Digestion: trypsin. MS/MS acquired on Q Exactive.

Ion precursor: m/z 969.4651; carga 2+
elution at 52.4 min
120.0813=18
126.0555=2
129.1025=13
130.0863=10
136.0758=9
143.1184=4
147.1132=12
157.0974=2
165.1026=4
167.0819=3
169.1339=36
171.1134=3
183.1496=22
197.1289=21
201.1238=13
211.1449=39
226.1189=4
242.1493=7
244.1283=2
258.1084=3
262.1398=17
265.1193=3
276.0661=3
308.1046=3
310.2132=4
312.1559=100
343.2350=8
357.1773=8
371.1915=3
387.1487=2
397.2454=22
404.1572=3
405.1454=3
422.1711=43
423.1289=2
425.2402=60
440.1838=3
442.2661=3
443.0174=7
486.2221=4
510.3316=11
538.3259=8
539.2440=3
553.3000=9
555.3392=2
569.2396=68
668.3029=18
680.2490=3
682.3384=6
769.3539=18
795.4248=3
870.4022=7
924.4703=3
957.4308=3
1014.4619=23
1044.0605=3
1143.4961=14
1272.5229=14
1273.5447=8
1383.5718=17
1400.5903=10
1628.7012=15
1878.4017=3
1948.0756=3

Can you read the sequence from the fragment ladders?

For the precursor at m/z 969.4651 in charge state 2+, the neutral mass is 1936.916 Da.

y-ion series, C-terminus onward, starting at 19.018 (water plus a proton):
y1 147.1132: +128.0954 = K
y2 262.1398: +115.0266 = D
y3 422.1711: +160.0313 = C(+57.02)
y4 569.2396: +147.0685 = F
y5 668.3029: +99.0633 = V
y6 769.3539: +101.0510 = T
y7 870.4022: +101.0483 = T
y8 957.4308: +87.0286 = S
y9 1014.4619: +57.0311 = G
y10 1143.4961: +129.0342 = E
y11 1272.5229: +129.0268 = E
y12 1400.5903: +128.0674 = Q
y14 1628.7012: +228.1109 = maybe D + L/I, or E + V, or M + P; order not shown
How far from the last y ion to MH+? 309.22 = a gap, left open

b series, reading in from the N-terminus, initial value a proton (1.007):
b2 211.1449: +210.1376 = maybe L/I + P; order not shown
b3 310.2132: +99.0683 = V
b4 425.2402: +115.0270 = D
b5 538.3259: +113.0857 = L/I
b7 795.4248: +257.0989 = maybe A + W, or C(+57.02) + P, or E + Q; order not shown
b8 924.4703: +129.0455 = E

So far the sequence reads <210.1376>VDLQEEGSTTVFC[Carbamidomethyl]DK, with masses in place of the unread parts. Any L could be I.

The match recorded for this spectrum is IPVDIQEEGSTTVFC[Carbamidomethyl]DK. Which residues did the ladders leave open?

IP weighs 210.137, for the gap of 210.1376.
Peptide mass: 1936.909 Da (calculated).

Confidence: 0.99
Annotation:
| m/z | ion |
|---|---|
| 120.0813 | F immonium |
| 129.1025 | y1-H2O |
| 130.0863 | y1-NH3 |
| 147.1132 | y1 |
| 169.1339 | internal PV-CO |
| 183.1496 | a2 |
| 197.1289 | internal PV |
| 201.1238 | internal TV |
| 211.1449 | b2 |
| 242.1493 | internal IQ |
| 244.1283 | y2-H2O |
| 258.1084 | internal QE |
| 262.1398 | y2 |
| 276.0661 | internal C[Carbamidomethyl]D |
| 308.1046 | internal FC[Carbamidomethyl] |
| 310.2132 | b3 |
| 312.1559 | internal PVD |
| 357.1773 | internal DIQ |
| 371.1915 | internal IQE |
| 387.1487 | internal QEE |
| 397.2454 | a4 |
| 404.1572 | y3-H2O |
| 405.1454 | y3-NH3 |
| 422.1711 | y3 |
| 425.2402 | b4 |
| 486.2221 | internal DIQE |
| 510.3316 | a5 |
| 538.3259 | b5 |
| 553.3000 | internal PVDIQ |
| 569.2396 | y4 |
| 668.3029 | y5 |
| 682.3384 | internal PVDIQE |
| 769.3539 | y6 |
| 795.4248 | b7 |
| 870.4022 | y7 |
| 924.4703 | b8 |
| 957.4308 | y8 |
| 1014.4619 | y9 |
| 1143.4961 | y10 |
| 1272.5229 | y11 |
| 1383.5718 | y12-NH3 |
| 1400.5903 | y12 |
| 1628.7012 | y14 |